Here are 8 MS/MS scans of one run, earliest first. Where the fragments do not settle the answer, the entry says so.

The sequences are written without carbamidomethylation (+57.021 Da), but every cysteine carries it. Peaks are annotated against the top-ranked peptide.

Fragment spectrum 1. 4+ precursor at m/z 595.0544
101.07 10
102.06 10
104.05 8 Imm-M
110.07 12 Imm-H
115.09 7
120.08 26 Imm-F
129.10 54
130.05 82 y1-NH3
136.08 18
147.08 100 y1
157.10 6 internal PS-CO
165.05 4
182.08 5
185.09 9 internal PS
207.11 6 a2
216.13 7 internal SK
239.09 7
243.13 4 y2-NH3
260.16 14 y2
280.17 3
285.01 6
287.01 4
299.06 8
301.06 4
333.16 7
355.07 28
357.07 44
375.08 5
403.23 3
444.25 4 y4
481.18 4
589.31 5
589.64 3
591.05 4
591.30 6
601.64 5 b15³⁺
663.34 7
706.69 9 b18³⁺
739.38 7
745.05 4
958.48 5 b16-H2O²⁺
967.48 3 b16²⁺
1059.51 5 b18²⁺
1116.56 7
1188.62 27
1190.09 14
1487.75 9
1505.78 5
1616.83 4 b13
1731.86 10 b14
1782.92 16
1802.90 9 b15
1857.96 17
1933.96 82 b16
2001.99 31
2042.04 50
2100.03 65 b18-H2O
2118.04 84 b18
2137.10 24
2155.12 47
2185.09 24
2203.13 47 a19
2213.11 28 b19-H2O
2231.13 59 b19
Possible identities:
  FSKKSCIVHRMNKDAMPSLQ - 90%
Formula: C101H169N31O29S3 | Precursor mass error: +0.9 ppm | Cleavages seen: 6 of 19 | Observed mass: 2376.188 Da

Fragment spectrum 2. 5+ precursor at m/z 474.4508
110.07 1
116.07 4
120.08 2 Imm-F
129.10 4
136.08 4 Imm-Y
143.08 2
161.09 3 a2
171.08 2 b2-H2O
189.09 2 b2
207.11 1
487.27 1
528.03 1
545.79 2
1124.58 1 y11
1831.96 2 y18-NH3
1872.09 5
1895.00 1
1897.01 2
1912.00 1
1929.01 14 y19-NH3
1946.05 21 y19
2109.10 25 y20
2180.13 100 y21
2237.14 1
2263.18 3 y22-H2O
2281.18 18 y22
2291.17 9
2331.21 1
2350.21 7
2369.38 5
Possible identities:
  STAYPGRGAQVRLSSGRASFGSR - 60%
Observed mass: 2367.218 Da

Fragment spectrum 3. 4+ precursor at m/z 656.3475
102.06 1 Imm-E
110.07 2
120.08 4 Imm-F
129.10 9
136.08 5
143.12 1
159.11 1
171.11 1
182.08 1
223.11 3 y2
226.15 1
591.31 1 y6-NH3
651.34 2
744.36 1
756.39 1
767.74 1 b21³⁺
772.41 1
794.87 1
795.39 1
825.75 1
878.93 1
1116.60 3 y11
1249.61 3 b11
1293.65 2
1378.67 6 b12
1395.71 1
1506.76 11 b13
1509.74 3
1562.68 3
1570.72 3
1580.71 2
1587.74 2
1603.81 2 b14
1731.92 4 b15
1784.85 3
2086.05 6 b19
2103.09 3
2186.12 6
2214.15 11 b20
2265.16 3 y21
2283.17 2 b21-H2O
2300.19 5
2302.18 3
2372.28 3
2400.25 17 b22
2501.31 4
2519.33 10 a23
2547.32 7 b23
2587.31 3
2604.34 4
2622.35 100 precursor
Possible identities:
  SRNRTGTETVFEKPKEGPAKSVFG - 90%
Formula: C114H184N34O37 | Precursor mass error: +1.8 ppm | Cleavages seen: 11 of 23 | Observed mass: 2621.361 Da

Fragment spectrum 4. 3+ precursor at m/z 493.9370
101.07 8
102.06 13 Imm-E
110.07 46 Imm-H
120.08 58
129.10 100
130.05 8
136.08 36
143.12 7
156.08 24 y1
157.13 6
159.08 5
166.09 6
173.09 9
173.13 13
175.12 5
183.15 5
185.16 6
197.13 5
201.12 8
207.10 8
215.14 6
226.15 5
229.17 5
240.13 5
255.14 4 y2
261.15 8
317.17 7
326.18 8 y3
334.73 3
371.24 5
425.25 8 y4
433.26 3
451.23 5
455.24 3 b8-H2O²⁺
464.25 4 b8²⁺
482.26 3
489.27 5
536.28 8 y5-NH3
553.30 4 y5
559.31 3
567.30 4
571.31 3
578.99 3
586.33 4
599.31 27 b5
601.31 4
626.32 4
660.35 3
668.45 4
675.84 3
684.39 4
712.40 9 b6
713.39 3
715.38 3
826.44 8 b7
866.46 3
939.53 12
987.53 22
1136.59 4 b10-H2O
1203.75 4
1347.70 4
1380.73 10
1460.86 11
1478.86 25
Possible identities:
  ARIEELNTQVAVH - 99%
Formula: C63H106N20O21 | Precursor mass error: +3.4 ppm | Cleavages seen: 8 of 12 | Observed mass: 1478.789 Da

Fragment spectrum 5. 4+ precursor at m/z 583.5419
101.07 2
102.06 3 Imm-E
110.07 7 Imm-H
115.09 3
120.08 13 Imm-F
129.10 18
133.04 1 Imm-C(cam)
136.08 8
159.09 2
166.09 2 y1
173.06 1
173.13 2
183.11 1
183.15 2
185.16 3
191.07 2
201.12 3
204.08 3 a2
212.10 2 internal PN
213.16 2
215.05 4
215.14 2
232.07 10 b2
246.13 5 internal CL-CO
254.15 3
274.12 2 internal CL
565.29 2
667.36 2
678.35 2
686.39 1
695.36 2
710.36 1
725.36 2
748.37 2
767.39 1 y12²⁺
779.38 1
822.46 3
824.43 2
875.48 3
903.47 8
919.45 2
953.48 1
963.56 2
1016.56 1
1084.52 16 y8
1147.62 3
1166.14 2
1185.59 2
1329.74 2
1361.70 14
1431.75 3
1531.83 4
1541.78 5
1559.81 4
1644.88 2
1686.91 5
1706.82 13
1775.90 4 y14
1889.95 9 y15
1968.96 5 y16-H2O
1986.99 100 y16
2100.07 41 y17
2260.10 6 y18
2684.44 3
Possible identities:
  ACLPNLERVGHPKERCFTF - 90%
Formula: C102H159N31O28S2 | Precursor mass error: -1.2 ppm | Cleavages seen: 8 of 18 | Observed mass: 2330.138 Da

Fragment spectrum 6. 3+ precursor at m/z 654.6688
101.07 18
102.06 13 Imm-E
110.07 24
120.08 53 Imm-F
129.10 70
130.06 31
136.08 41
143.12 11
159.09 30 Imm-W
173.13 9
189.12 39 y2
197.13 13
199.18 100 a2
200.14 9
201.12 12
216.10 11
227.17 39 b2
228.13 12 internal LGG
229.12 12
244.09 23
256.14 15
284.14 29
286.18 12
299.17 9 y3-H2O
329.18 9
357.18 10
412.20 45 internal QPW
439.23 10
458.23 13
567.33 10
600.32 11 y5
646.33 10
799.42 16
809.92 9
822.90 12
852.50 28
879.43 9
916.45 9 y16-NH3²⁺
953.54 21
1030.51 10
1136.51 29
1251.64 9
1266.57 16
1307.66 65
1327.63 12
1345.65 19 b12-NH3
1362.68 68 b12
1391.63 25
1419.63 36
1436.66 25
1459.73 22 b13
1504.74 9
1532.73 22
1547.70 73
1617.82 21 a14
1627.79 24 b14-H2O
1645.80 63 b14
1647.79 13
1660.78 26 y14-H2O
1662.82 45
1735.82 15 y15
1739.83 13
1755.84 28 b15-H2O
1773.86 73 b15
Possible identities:
  ILGGFKCEKNSQPWQVA - 90%
Formula: C88H136N24O25S | Precursor mass error: +0.8 ppm | Cleavages seen: 5 of 16 | Observed mass: 1960.985 Da

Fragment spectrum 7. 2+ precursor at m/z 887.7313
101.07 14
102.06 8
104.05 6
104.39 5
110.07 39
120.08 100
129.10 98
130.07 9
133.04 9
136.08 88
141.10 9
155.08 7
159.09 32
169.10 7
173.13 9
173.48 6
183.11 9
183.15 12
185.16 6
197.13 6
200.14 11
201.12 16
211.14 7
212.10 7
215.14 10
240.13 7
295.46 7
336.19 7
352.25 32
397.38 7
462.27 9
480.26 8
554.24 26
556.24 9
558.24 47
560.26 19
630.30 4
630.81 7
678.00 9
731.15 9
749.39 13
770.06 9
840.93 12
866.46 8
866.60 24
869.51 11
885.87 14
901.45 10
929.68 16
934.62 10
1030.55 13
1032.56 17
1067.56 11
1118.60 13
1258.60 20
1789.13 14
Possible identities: no peptide assigned
Observed mass: 1773.448 Da

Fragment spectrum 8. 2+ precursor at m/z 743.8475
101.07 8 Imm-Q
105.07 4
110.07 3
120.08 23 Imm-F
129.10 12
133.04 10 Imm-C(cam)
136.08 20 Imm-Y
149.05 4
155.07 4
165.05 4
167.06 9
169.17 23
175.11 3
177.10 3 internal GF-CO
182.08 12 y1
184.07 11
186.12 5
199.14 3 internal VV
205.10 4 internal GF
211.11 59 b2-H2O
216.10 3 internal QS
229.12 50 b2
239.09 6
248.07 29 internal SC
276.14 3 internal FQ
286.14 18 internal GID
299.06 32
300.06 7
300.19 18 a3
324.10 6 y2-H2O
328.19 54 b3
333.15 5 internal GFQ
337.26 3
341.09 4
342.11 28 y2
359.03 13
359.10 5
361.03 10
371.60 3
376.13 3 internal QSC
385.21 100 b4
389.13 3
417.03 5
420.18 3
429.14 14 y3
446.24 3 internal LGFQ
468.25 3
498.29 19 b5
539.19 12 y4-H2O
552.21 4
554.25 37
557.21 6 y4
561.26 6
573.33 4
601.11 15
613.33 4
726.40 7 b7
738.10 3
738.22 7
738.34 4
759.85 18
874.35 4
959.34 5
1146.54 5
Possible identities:
  [Acetyl]-SVVGIDLGFQSCY - 99%
Formula: C66H99N15O22S | Precursor mass error: -0.4 ppm | Cleavages seen: 9 of 12 | Observed mass: 1485.680 Da

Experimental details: Species: Mus musculus. The sample: extract: 80% acetonitrile supernatant, HLB solid phase extraction, reduced and alkylated peptides. No enzymatic digestion preceded the measurement of these peptides. Mass spectrometer: Q Exactive.